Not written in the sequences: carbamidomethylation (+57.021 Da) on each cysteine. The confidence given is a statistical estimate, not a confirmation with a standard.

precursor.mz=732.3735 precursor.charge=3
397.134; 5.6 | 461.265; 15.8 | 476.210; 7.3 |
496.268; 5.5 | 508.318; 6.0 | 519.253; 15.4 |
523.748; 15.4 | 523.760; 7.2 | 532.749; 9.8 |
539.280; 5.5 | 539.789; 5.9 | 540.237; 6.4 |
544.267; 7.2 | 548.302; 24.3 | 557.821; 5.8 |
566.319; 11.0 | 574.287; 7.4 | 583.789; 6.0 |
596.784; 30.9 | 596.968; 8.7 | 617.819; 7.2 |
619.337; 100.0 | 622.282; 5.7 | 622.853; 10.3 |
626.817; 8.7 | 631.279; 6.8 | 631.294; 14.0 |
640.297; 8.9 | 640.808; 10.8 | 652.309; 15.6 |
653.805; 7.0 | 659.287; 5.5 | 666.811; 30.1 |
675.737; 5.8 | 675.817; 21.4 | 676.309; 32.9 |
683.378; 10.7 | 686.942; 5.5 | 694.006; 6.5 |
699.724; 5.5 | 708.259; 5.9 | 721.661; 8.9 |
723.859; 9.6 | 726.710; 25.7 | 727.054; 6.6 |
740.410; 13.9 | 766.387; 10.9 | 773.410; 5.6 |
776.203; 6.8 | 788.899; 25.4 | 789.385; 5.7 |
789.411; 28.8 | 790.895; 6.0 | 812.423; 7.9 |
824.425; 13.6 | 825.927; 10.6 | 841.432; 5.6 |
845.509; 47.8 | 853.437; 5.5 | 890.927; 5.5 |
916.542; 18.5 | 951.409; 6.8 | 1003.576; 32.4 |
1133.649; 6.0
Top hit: KKS[Phospho]IDPDSIQSALLASGLGSK (0.85); alternatively KKSIDPDS[Phospho]IQSALLASGLGSK (0.15)
Same sequence; the site is what is uncertain.
Precursor mass error: -11.8 ppm; Matched intensity: 60%; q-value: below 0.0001; Protein: Protein strawberry notch homolog 1 (SBNO1, A3KN83); Protein positions: 792-812; Stretches of unproven order: K1-D5, P6-S8, G17-K21
Ion assignments for the leading candidate: y5 at 461.265; b8++ at 476.210; b9-H2O++ at 523.748; b9++ at 532.749; y6 at 548.302; y12++ at 566.319; b10++ at 596.784; y7 at 619.337; y13++ at 622.853; b11-H2O++ at 631.294; b11++ at 640.297; b5 at 652.309; b12-H2O++ at 666.811; b12++ at 675.817; b13-H3PO4++ at 683.378; p-H3PO4+++ at 699.724; p-NH3+++ at 726.710; b14++ at 788.899; b15++ at 824.425; y9 at 845.509; b8-H3PO4 at 853.437; y10 at 916.542; b8 at 951.409; y11 at 1003.576

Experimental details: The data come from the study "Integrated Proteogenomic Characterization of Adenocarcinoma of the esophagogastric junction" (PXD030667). Organism(s): Homo sapiens. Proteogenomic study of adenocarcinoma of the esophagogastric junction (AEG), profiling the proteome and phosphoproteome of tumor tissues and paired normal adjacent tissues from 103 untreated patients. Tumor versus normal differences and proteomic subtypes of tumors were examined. Cleavage enzyme: trypsin. Analysis was carried out on autoflex.